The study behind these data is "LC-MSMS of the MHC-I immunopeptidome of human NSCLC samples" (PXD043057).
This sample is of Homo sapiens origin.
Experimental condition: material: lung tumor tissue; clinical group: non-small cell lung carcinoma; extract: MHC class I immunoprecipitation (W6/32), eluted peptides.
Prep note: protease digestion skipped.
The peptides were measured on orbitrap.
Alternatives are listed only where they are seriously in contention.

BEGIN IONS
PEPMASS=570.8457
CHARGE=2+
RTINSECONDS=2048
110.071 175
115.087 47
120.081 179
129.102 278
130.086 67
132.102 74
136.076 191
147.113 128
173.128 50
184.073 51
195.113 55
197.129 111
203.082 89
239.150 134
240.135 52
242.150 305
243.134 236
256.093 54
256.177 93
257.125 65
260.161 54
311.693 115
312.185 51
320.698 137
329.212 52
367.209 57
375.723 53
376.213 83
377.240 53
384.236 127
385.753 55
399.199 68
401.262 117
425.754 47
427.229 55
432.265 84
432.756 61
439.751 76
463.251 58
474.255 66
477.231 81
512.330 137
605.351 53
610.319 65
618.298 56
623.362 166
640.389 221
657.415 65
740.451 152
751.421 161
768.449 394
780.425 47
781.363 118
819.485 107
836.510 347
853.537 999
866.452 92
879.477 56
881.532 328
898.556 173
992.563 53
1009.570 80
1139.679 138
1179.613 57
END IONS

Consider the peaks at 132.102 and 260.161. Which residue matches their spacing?
Difference 128.059, in line with glutamine (Q) (residue mass 128.059).

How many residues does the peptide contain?
The peptide is 9 residues long.

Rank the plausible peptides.
- VRQKQQLQL: very strong, 99%

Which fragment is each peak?
y(1) at 132.102, b(2)-NH3 at 239.150, y(2)-H2O at 242.150, y(2)-NH3 at 243.134, b(2) at 256.177, y(2) at 260.161, b(5)-H2O++ at 311.693, b(5)-NH3++ at 312.185, b(5)++ at 320.698, b(3)-NH3 at 367.209, b(6)-H2O++ at 375.723, b(6)-NH3++ at 376.213, b(3) at 384.236, b(7)-H2O++ at 432.265, b(7)-NH3++ at 432.756, b(4) at 512.330, b(5)-NH3 at 623.362, b(5) at 640.389, a(6) at 740.451, b(6)-NH3 at 751.421, b(6) at 768.449, a(7) at 853.537, b(7) at 881.532, b(8)-NH3 at 992.563

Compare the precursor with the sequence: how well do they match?
That is an error of -0.6 ppm, since the calculated m/z is 570.8460.

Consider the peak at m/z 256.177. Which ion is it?
m/z: 256.177 | Ion: b(2) | Description: the first 2 residues (VR), charge 1+

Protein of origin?
Epithelial-stromal interaction protein 1 (EPSTI1, Q96J88), residues 119 to 127.